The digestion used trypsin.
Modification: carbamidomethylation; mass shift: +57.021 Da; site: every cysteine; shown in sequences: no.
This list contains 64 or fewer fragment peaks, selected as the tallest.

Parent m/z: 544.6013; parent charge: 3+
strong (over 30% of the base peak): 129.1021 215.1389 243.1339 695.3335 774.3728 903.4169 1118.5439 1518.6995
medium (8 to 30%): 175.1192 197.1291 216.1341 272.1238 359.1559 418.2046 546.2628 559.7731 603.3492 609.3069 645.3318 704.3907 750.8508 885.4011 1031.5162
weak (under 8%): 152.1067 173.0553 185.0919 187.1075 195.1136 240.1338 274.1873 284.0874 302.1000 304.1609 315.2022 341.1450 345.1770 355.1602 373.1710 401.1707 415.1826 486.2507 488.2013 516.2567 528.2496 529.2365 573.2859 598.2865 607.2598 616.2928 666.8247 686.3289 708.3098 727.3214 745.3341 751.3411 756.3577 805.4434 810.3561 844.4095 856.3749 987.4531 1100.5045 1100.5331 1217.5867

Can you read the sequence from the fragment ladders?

Precursor record: m/z 544.6013 | charge 3+ | neutral mass 1630.782 Da.

Reading the y ions from the C-terminus, with water plus a proton (19.018) as the start:
y1 175.1192: +156.1014 = R
y2 304.1609: +129.0417 = E
y3 418.2046: +114.0437 = N
y4 546.2628: +128.0582 = Q
y5 645.3318: +99.0690 = V
y6 774.3728: +129.0410 = E
y7 903.4169: +129.0441 = E
y8 1031.5162: +128.0993 = K
y9 1118.5439: +87.0277 = S
y(n) 1518.6995: +400.1556 = an open gap
Going from the last y ion to the whole peptide (MH+): 113.09 = L/I

We read the b series from the N-terminus, starting from a proton (1.007):
b2 243.1339: +242.1266 = perhaps E + L/I, or K + N (order unknown)
b4 415.1826: +172.0487 = perhaps D + G (order unknown)
b(n) 987.4531: +572.2705 = an open gap

Across the two ladders, b 243.1339 to the complement of y 1518.6995: 129.04 = E
Across the two ladders, b 415.1826 to the complement of y 1118.5439: 99.07 = V

Combined: LE[172.0487 Da]VSKEEVQNER. These steps give only the mass of each gap. Leu and Ile weigh the same, so both are written L.

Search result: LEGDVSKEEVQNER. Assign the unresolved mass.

172.0487 Da is GD, whose residues add up to 172.048.
Total: 1630.780 Da calculated, 1630.782 Da from the precursor.

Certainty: confident
Marked peaks: 173.0553 int GD, 175.1192 y1, 187.1075 int VS, 215.1389 a2, 216.1341 int SK, 243.1339 b2, 272.1238 int GDV, 284.0874 int EGD-H2O, 302.1000 int EGD, 304.1609 y2, 315.2022 int VSK, 345.1770 int SKE, 359.1559 int GDVS, 415.1826 b4, 418.2046 y3, 516.2567 y8 2+, 528.2496 y4-H2O, 529.2365 y4-NH3, 546.2628 y4, 559.7731 y9 2+, 609.3069 y10 2+, 645.3318 y5, 666.8247 y11 2+, 686.3289 y12-H2O 2+, 695.3335 y12 2+, 750.8508 y13-H2O 2+, 751.3411 y13-NH3 2+, 756.3577 y6-H2O, 774.3728 y6, 885.4011 y7-H2O, 903.4169 y7, 987.4531 b9, 1031.5162 y8, 1100.5331 y9-H2O, 1118.5439 y9, 1518.6995 y13